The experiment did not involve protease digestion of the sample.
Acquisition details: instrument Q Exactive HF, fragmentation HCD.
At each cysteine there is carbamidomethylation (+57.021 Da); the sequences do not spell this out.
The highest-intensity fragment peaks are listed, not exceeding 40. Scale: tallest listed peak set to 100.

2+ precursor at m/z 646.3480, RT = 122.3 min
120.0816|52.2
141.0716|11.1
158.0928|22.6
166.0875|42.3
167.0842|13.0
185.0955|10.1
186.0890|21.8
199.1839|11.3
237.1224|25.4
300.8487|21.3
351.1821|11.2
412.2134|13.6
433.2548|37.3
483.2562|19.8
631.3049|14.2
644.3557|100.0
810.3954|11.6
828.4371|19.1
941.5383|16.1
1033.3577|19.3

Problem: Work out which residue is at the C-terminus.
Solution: It is phenylalanine (F).

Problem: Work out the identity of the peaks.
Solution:
  644.36 b5
  120.08 imm. F
  166.09 y1
  433.25 b3
  237.12 y2
  158.09 internal NA-28
  186.09 internal NA
  483.26 internal PSLNA
  828.44 b7
  941.54 b8
  631.30 y6-17

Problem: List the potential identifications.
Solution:
- RYLPNPSLNAF (confidence 0.99)

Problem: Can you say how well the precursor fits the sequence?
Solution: A theoretical m/z of 646.3433 puts the error at +7.3 ppm.

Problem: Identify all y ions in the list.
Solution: y1 and y2.

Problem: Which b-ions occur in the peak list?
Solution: b3, b5, b7 and b8.